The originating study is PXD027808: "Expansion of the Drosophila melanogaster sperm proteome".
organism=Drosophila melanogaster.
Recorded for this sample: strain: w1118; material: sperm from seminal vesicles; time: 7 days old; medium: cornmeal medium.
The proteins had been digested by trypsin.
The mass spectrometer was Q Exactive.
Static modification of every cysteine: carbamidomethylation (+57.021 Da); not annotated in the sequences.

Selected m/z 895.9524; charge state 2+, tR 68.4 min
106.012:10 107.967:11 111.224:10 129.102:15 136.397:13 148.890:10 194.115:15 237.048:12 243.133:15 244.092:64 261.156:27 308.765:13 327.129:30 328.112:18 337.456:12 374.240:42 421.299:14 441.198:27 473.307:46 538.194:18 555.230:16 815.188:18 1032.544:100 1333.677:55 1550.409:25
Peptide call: QDTIDSVMNTNVVLNK
Confidence: 90%
PTMs: none; Chemical formula: C74H127N21O28S; Matched intensity: 66%; Backbone bonds with an ion: 6 of 15; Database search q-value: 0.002; Protein match: Cilia- and flagella-associated protein 43 (Dmel\CG17687, Q9VU57); Location: 934-949; Protein's organism: Drosophila melanogaster; Residues whose order the peaks leave open: Q1-D2, T3-I4, D5-V7, M8-V12, N15-K16
Assigned peaks:
y2 261.156
y3 374.240
y4 473.307
y9 1032.544
y12 1333.677
b2 244.092
y1-H2O 129.102
b3-H2O 327.129
b3-NH3 328.112
b4-NH3 441.198